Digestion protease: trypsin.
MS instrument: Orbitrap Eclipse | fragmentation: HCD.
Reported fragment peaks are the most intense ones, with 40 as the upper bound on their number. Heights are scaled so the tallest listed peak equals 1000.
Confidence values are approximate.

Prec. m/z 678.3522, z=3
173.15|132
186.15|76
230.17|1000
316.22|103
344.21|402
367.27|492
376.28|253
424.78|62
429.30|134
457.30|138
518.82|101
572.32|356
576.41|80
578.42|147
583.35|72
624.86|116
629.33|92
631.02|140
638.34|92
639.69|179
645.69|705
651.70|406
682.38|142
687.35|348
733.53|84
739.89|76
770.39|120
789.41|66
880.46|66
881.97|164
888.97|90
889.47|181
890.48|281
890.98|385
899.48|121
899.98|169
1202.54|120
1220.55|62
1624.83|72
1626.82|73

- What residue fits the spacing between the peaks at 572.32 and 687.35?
  The peaks are 115.03 apart, matching aspartate (D) with residue mass 115.03.

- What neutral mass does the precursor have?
  The neutral mass is 2032.035 Da, from (m/z − 1.00728) × 3.

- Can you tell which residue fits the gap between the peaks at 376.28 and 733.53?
  A residue mass of 357.26, that of lysine (K) with a TMT 6/10/11-plex tag, matches the observed gap of 357.25.

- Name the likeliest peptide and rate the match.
  (+229.16)-NIDDT(+79.97)ETSDK(+229.16)K(+229.16)
Est. probability: 0.98
Other contenders: none

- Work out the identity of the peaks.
  376.28: y1, 733.53: y2, 367.27: y2 2+, 424.78: y3 2+, 518.82: y5 2+, 583.35: y6 2+, 344.21: b1, 457.30: b2, 572.32: b3, 687.35: b4, 624.86: y7-H3PO4 2+, 682.38: y8-H3PO4 2+, 739.89: y9-H3PO4 2+, 770.39: b5-H3PO4, 1202.54: b9-H3PO4, 316.22: a1, 429.30: a2, 645.69: p-H3PO4 3+, 230.17: intact tag